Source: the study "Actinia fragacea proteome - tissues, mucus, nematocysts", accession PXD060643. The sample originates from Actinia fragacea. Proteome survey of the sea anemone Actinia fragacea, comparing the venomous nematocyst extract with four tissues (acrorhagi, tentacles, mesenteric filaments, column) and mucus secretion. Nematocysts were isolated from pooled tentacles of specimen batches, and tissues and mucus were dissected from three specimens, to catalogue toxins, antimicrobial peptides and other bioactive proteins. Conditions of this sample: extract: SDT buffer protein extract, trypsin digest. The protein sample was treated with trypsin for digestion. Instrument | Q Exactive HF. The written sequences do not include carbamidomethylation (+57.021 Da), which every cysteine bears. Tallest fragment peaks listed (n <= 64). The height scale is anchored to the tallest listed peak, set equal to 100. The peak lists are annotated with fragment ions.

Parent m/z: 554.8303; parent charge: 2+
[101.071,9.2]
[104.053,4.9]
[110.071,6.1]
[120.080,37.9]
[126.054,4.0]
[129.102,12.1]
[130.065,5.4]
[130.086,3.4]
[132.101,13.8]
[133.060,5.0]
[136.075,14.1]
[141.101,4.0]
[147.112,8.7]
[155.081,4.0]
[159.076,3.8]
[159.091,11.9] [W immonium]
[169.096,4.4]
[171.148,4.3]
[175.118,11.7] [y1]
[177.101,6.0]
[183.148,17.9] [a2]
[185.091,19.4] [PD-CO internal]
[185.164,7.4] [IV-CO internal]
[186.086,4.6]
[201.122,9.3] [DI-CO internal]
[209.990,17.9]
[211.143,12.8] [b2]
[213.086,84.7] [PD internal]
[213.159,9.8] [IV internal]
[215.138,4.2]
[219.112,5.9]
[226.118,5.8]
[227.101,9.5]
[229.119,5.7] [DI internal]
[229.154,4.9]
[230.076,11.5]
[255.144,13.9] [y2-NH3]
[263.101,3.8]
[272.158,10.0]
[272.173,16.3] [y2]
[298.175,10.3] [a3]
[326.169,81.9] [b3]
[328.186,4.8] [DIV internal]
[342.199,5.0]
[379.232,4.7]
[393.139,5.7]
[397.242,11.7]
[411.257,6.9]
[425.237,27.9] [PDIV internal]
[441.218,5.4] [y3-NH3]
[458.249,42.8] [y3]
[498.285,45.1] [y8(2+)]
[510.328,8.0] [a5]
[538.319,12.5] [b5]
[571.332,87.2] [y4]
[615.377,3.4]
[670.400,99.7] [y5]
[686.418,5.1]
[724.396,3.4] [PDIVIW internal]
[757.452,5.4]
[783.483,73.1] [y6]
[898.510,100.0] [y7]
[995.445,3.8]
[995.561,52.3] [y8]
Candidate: IPDIVIWPR (confidence 99%)
Modifications: none; Molecular formula: C54H85N13O12; Monoisotopic mass: 1107.6441 Da; Share of listed intensity explained: 76%; Cleavages seen: 8 of 8; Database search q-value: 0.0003; From protein: Alkylglycerone-phosphate synthase (LOC116294965, A0A6P8I0W7); Protein positions: 156-164; Precursor neutral mass: 1107.646 Da